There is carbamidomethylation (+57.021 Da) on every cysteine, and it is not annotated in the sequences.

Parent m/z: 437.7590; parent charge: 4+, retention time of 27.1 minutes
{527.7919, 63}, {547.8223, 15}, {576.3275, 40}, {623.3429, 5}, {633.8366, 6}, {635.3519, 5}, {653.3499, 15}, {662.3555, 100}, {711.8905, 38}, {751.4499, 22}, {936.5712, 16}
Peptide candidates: {"LVIVGDGGTGKTTFVKR": 0.90}
Elemental formula: C78H134N22O23; Precursor mass error: +4.4 ppm; Bond coverage: 7 of 16; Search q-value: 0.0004; Residues whose order the peaks leave open: L1-I3, G8-T9, G10-K11, T12-R17
Fragment ions: y10^2+ = 547.82, y11^2+ = 576.33, y12^2+ = 633.84, y13-18^2+ = 653.35, y13^2+ = 662.36, y14^2+ = 711.89, y6 = 751.45, y8 = 936.57

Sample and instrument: Sample species: Arabidopsis thaliana. Enzymatic digestion was performed using trypsin. Analysis was carried out on Q Exactive.